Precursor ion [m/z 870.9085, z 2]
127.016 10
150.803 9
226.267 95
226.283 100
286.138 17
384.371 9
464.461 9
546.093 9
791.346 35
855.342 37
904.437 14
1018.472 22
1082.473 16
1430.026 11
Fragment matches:
855.342,y8
1082.473,y10
286.138,b3
791.346,y8-64
904.437,y9-64
1018.472,y10-64
Sequences that fit:
1) GEVLM[Oxidation]LNIGSM[Oxidation]C[Carbamidomethyl]TGAR (60%)
2) something else (40%)
Precursor neutral mass: 1739.802 Da

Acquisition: The study covers Synechocystis sp. PCC 6803 and Chlamydomonas reinhardtii. Enzyme: trypsin. Fragmentation mode: HCD.